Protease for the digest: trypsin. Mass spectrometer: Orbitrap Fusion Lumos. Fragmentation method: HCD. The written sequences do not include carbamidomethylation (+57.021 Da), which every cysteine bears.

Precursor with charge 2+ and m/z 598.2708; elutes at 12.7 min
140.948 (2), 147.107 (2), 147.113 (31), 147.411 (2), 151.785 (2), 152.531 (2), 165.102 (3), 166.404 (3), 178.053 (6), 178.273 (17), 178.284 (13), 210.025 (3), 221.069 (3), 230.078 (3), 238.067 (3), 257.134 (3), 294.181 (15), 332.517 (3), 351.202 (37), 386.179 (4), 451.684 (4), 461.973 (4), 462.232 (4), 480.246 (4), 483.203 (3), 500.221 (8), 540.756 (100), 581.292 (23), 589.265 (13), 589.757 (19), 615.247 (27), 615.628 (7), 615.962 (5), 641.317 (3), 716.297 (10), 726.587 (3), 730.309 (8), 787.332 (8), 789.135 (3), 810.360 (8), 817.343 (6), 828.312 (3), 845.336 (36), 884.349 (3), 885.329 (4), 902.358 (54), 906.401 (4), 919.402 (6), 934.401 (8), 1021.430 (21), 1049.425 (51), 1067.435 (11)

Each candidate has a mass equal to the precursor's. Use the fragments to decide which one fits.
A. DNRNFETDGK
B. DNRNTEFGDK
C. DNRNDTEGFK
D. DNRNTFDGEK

Candidate C, DNRNDTEGFK. Matching b and y ions: 7 for A, 9 for B, 16 for C and 7 for D.

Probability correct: 99%
Annotation: y9++ (540.756), b8+ (902.358), b9+ (1049.425), y3+ (351.202), b7+ (845.336), y1+ (147.113), b5+ (615.247), y5+ (581.292), a9+ (1021.430), parent-NH3++ (589.757), y2+ (294.181), parent-H2O++ (589.265), b6+ (716.297), b4+ (500.221), y7+ (810.360), a7+ (817.343), b3+ (386.179), b8++ (451.684), b8-NH3+ (885.329), y4-H2O+ (462.232), y4+ (480.246), b7-NH3+ (828.312), b8-H2O+ (884.349), b2+ (230.078)